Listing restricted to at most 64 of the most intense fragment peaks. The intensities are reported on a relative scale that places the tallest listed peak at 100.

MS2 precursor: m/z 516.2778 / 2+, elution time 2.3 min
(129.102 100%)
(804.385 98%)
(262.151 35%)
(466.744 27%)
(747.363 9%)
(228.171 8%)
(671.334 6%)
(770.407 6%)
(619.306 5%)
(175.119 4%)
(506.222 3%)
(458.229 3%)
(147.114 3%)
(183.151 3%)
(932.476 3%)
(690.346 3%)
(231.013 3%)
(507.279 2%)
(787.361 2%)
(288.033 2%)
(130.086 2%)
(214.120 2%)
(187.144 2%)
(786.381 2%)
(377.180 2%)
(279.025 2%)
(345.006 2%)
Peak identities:
175.119 y1+
228.171 b2+
262.151 y2+
377.180 y3+
458.229 y9-NH3++
466.744 y9++
506.222 y4+
507.279 prec-H2O++
619.306 y5+
690.346 y6+
747.363 y7+
770.407 b8+
786.381 y8-H2O+
787.361 y8-NH3+
804.385 y8+
932.476 y9+
Candidates:
1. VKGGALEDSR	confident, 99%
Modifications: none | Calculated monoisotopic mass: 1030.5407 Da | Error: +0.3 ppm | Explained intensity: 63% | Source protein: T-complex protein 1 subunit eta (CCT7, A0A2B4S9N7) | Position in protein: 200-209 | Organism: Stylophora pistillata

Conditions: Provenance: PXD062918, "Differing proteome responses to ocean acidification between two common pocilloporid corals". The sample analysed here came from Stylophora pistillata. Tissue lysed in 5% SDS buffer with grinding and sonication, reduced (DTT), alkylated (IAA), ethanol-precipitated, digested with trypsin, C18 SPE desalted; label-free LC-MS/MS on Q Exactive HF (P. damicornis) and Orbitrap Fusion Lumos. Sample details: material: whole body tissue; treatment: seawater pCO2 ~940 ppm; time: 62 days; medium: seawater at 28 C; method: Q Exactive HF, label-free. Digestion was done with trypsin. Peptide fragmentation: HCD.